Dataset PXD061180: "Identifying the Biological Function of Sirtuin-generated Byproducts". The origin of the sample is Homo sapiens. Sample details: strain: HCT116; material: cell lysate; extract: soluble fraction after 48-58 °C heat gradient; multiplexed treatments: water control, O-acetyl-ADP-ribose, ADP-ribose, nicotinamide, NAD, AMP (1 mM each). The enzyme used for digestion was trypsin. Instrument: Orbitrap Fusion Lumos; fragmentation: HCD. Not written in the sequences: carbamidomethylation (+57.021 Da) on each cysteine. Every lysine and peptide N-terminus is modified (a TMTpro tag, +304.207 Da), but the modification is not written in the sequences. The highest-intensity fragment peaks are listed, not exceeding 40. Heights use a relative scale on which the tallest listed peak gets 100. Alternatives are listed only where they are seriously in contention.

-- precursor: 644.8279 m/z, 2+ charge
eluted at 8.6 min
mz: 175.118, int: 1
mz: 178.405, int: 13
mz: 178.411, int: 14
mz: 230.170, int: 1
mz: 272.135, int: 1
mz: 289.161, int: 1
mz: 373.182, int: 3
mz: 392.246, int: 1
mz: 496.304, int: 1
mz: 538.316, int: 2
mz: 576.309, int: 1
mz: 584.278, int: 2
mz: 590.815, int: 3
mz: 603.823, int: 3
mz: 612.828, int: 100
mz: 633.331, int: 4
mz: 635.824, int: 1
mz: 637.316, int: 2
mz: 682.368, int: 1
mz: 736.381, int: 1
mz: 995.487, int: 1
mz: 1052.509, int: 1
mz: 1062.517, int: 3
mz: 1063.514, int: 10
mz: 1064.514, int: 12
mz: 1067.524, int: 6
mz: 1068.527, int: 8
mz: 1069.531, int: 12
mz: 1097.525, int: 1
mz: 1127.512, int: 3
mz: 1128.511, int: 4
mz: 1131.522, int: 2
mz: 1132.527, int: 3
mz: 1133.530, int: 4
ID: SSSM[Oxidation]SVTGGR
Confidence: strong
Mods: oxidation on M4
Formula: C44[13C]7H90N14[15N]2O20S
Theoretical neutral mass: 1287.6414 Da
Share of listed intensity explained: 50%
Backbone bonds with an ion: 4 of 9
Protein: Neuron navigator 1 (NAV1, Q8NEY1)
Species: Homo sapiens
Measured neutral mass: 1287.641 Da
Stretches of unproven order: S2-M4, S5-T7
Fragment matches:
175.118  y1
272.135  y3-NH3
289.161  y3
373.182  y4-NH3
392.246  b1
538.316  a3
576.309  y6
612.828  prec-CH4SO++
635.824  prec-H2O++
736.381  b5-CH4SO